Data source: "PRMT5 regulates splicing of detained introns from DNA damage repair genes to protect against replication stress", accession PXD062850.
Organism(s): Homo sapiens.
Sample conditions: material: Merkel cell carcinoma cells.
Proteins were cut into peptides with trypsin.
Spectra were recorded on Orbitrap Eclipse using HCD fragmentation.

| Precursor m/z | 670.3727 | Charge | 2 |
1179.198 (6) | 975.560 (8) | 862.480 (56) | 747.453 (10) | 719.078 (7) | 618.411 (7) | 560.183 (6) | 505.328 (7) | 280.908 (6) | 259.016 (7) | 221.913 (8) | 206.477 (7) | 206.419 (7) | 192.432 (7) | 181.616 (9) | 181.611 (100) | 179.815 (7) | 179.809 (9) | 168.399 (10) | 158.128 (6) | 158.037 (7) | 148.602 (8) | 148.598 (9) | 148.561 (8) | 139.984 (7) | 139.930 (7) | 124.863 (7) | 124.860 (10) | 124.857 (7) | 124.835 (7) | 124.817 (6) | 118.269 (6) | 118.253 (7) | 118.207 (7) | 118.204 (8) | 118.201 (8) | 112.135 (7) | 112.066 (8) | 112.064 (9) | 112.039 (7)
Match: (+304.21)-ISLEDIQAF
ID confidence: 98%
Not ruled out: none in contention
Modifications: a TMTpro tag on the N-terminus
Monoisotopic mass: 1338.7356 Da
Error: -3.5 ppm
Matched intensity: 20%
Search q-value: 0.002
Species: Homo sapiens
Termini: one end was not made by the enzyme
What each peak is:
505.328: b2
618.411: b3
747.453: b4
862.480: b5
975.560: b6